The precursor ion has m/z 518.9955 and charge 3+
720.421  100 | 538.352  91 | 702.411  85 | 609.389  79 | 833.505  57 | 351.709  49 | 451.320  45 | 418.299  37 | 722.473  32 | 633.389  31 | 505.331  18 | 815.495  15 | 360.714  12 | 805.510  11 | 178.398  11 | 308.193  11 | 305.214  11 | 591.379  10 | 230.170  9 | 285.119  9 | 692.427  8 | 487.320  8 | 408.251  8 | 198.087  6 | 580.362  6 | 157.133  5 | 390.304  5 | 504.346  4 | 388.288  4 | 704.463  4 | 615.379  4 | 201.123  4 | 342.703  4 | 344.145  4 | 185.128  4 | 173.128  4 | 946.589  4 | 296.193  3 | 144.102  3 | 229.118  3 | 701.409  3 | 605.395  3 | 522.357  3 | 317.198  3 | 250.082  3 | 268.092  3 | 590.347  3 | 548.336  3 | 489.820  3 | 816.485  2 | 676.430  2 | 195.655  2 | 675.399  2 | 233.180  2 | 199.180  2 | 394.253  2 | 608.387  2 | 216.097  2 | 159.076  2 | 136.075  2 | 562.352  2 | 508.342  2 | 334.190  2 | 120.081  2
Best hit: (+304.21)-ISQSLLASK(+304.21)
How sure: confident, 99%
PTMs: a TMTpro tag on the N-terminus and a TMTpro tag on K9
Theoretical neutral mass: 1553.9638 Da
Backbone bonds with an ion: 8 of 8
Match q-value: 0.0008
Protein's organism: Saccharomyces cerevisiae
Neutral mass: 1553.965 Da
Cleavage: one end was not made by the enzyme
Residues the ladder does not order: none
Interpreted peaks: internal-LA-CO = 157.133 | internal-AS = 159.076 | internal-SL-CO = 173.128 | internal-LA = 185.128 | internal-SQ-H2O = 198.087 | internal-SL = 201.123 | internal-SQ = 216.097 | y3-H2O++ = 296.193 | intact tag = 305.214 | a1 = 390.304 | b1 = 418.299 | y1 = 451.320 | b2-H2O = 487.320 | b2 = 505.331 | y2 = 538.352 | y3-H2O = 591.379 | a3 = 605.395 | y3 = 609.389 | b3-H2O = 615.379 | b3 = 633.389 | a4 = 692.427 | b4-H2O = 702.411 | y4-H2O = 704.463 | b4 = 720.421 | y4 = 722.473 | a5 = 805.510 | b5-H2O = 815.495 | b5-NH3 = 816.485 | b5 = 833.505 | b6 = 946.589

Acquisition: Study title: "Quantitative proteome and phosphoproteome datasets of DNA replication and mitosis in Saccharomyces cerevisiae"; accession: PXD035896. The sample is from Saccharomyces cerevisiae. Digest: trypsin. MS2 fragmentation method: HCD.